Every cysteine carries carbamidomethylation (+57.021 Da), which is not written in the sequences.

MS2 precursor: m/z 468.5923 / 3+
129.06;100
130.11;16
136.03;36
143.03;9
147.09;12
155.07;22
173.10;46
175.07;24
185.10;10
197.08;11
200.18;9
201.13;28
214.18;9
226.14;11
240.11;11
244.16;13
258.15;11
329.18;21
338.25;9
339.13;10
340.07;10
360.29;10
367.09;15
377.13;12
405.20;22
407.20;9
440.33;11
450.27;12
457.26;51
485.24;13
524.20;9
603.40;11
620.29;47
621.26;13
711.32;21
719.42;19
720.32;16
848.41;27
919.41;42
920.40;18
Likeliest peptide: AEGVKAEVYGRPK
Posterior probability: 99%
Modifications: none
Mass error: -1.3 ppm
Bonds covered: 10 of 12
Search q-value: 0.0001
Residues whose order the peaks leave open: A1-E2, G10-R11
Annotation:
129.06 y1-H2O
136.03 imm Y
147.09 y1
173.10 a2
201.13 b2
226.14 y2-H2O
240.11 b3-H2O
244.16 y2
258.15 b3
329.18 a4
339.13 b4-H2O
360.29 y6++
457.26 y4
485.24 b5
524.20 y9++
620.29 y5
621.26 y5 isotope
719.42 y6
848.41 y7
919.41 y8
920.40 y8 isotope

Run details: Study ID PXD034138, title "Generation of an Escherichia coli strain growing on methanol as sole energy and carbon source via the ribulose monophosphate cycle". Organism: Escherichia coli. Conditions of this sample: material: cells. Digestion of the proteins employed trypsin. Acquisition was done on Orbitrap Fusion Lumos. MS2 resolution: low (0.5 m/z tolerance).